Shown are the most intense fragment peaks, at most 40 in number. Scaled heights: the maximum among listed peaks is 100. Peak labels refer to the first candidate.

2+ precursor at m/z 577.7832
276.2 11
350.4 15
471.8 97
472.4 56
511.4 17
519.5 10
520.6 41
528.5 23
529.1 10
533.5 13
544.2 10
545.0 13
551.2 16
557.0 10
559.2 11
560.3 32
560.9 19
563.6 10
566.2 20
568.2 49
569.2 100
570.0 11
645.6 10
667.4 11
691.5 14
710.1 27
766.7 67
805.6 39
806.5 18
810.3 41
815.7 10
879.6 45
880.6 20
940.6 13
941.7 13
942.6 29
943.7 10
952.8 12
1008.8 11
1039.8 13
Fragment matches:
  276.2 y2
  350.4 b3
  471.8 y7^2
  528.5 y8^2
  569.2 precursor-18^2
  691.5 y5
  805.6 y6
  806.5 y6 13C
  879.6 b7
  880.6 b7 13C
  942.6 y7
  943.7 y7 13C
Call: VLHNWNDEK
Confidence: 0.99
Share of listed intensity explained: 42%; Bonds covered: 5 of 8; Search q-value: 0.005; Measured neutral mass: 1153.552 Da

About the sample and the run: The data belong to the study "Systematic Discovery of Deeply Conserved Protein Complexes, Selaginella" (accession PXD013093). Sample: Selaginella moellendorffii. The protease here was trypsin. Mass spectrometer: Orbitrap Fusion Lumos. The fragment scans are low resolution (about ±0.5 m/z).